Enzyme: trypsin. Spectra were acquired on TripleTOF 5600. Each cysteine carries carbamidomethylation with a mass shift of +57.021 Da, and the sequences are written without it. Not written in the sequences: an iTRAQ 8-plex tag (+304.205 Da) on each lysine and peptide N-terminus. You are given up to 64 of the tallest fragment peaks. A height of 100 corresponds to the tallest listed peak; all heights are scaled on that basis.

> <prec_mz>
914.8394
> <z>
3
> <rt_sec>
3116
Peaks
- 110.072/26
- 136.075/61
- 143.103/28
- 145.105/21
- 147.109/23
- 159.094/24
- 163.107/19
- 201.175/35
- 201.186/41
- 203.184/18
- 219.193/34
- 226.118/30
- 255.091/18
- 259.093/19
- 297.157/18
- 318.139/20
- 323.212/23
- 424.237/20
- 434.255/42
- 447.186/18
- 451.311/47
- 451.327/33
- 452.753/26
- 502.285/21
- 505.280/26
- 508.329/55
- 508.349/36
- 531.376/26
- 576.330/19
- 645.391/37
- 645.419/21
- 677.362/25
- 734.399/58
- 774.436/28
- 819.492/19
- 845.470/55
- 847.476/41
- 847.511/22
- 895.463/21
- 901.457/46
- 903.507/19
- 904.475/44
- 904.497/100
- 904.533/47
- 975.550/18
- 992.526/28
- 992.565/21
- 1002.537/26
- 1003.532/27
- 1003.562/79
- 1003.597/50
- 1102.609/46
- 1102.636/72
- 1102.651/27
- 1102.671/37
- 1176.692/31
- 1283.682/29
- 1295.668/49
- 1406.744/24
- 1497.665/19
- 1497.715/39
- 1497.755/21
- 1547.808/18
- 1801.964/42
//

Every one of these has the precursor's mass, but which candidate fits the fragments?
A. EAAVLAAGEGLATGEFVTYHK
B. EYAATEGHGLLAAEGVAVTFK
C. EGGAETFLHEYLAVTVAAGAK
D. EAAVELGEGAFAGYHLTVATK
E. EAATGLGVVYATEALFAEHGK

Choose E, EAATGLGVVYATEALFAEHGK. Matched ions (b and y): 3 for A, 3 for B, 2 for C, 3 for D and 14 for E.

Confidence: high, 99%
Ion assignments: 451.31 y(1) | 508.35 y(2) | 645.39 y(3) | 774.44 y(4) | 845.47 y(5) | 992.57 y(6) | 1406.74 y(10) | 434.26 b(1) | 505.28 b(2) | 576.33 b(3) | 677.36 b(4) | 734.40 b(5) | 847.48 b(6) | 904.50 b(7) | 1003.56 b(8) | 1102.64 b(9) | 110.07 immonium H | 136.08 immonium Y